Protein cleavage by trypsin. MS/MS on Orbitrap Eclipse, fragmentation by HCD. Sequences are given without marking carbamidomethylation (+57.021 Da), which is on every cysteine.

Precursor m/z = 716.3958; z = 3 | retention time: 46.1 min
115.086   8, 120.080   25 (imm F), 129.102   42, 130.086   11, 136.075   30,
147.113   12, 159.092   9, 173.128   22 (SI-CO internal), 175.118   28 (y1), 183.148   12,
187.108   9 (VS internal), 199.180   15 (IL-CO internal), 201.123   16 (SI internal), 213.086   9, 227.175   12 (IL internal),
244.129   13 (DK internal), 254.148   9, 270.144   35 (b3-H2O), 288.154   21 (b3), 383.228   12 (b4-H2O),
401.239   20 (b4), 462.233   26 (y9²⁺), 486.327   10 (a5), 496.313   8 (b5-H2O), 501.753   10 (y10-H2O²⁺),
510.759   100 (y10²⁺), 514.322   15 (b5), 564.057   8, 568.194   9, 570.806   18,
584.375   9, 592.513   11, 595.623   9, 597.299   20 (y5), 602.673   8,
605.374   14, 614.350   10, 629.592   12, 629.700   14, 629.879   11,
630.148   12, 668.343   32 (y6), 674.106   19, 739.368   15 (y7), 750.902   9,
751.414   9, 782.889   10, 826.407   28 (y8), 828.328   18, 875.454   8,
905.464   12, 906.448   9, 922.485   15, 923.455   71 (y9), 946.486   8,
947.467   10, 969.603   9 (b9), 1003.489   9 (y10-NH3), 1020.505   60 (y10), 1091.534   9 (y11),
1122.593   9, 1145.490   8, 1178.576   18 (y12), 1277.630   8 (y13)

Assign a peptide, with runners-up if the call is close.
{"SSILLIDKVSAPPSAASTFSR": "very strong"}

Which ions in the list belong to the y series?
y1, y5, y6, y7, y8, y9, y10, y11, y12 and y13.